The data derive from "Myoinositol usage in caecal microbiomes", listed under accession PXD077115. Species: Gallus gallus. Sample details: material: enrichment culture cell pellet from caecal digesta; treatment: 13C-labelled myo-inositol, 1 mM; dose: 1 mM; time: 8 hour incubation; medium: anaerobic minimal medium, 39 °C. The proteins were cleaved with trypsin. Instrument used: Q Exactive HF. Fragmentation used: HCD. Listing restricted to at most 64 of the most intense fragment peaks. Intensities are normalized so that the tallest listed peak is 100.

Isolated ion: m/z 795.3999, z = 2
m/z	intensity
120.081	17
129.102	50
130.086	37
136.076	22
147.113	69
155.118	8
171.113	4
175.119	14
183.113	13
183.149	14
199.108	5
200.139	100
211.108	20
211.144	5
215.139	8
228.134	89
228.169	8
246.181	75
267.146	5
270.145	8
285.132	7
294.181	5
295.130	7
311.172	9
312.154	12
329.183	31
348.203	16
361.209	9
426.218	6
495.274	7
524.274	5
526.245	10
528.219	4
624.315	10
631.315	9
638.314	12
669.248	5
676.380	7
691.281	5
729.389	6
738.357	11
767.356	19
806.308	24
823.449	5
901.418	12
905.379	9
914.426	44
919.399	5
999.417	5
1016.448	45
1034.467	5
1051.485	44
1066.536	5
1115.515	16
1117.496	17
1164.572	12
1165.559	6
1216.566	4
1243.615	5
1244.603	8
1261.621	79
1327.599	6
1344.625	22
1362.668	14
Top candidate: NLTPLHFENYDVK
Conf.: very high
Mods: none | Calculated monoisotopic mass: 1588.7886 Da | Share of listed intensity explained: 80% | Backbone bonds with an ion: 11 of 12 | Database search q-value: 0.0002 | Source protein: Carbonic anhydrase 4 (CA4, A0A8V1AKN8) | Order not shown by the fragments: N1-L2
Fragment annotation: y1 +K (147.11) | y2 +V (246.18) | y3 +D (361.21) | y4 +Y (524.27) | y5 +N (638.31) | y6 +E (767.36) | y7 +F (914.43) | y8 +H (1051.49) | y8 2+ (526.25) | y9 +L (1164.57) | y10 +P (1261.62) | y10 2+ (631.32) | y11 +T (1362.67) | b2 +NL (228.13) | b3 +T (329.18) | b6 +PLH (676.38) | b7 +F (823.45) | b9 +EN (1066.54) | b11 +YD (1344.63) | y1-H2O (129.10) | y1-NH3 (130.09) | y2-H2O (228.17) | y8-NH3 (1034.47) | y10-H2O (1243.62) | y10-NH3 (1244.60) | b2-NH3 (211.11) | b3-H2O (311.17) | b3-NH3 (312.15) | b11-NH3 (1327.60) | a2 (200.14) | int TP-CO (171.11) | int PL-CO (183.15) | int TP (199.11) | int PL (211.14) | int LT (215.14) | int PLH (348.20) | int PLHF (495.27) | int HFEN (528.22) | int PLHFE (624.32) | int PLHFEN (738.36) | imm F (120.08) | imm Y (136.08)